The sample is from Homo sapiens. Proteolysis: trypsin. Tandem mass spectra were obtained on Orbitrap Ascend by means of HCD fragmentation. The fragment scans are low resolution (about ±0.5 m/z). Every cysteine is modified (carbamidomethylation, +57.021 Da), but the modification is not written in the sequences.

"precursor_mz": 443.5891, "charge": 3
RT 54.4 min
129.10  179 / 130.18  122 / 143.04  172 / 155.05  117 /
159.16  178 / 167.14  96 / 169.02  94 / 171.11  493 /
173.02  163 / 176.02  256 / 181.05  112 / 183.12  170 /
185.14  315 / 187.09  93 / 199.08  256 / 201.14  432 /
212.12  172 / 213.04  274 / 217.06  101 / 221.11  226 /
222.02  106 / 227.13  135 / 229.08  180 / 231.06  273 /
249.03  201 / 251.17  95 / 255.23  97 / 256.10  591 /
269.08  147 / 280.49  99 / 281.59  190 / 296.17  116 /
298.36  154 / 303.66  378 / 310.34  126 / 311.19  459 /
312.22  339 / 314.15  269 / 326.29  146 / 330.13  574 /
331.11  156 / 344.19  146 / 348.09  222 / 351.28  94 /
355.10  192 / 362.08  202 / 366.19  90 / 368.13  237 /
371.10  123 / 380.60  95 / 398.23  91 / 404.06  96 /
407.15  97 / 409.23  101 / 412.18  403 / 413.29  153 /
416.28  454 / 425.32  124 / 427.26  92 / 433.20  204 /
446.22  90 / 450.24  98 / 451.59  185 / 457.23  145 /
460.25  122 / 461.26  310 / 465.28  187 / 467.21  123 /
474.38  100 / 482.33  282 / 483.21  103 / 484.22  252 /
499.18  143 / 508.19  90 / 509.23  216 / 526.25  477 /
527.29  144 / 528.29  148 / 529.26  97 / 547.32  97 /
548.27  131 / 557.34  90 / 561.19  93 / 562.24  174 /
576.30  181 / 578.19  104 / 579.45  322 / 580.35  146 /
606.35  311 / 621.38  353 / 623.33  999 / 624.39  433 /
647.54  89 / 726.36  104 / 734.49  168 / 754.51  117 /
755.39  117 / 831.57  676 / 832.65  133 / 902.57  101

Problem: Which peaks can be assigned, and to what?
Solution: y1 +R(+10.01) (185.14) | y2 +A (256.10) | y3 +D (371.10) | y4 +L (484.22) | y5 +H (621.38) | y5²⁺ (311.19) | y6 +L (734.49) | y7 +P (831.57) | y7²⁺ (416.28) | y8 +A (902.57) | b2 +VV (199.08) | b3 +D (314.15) | b4 +L (427.26) | b6²⁺ +AP (298.36) | y1-H2O (167.14) | y4-NH3 (467.21) | b3-H2O (296.17) | b4-H2O (409.23) | a2 (171.11) | y7 M+1 (832.65)

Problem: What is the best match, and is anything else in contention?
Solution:
1. VVDLAPLHLDAR(+10.01), secure

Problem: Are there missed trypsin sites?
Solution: No.

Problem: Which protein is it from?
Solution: General transcription factor 3C polypeptide 3 (GTF3C3, Q9Y5Q9), residues 482 to 493.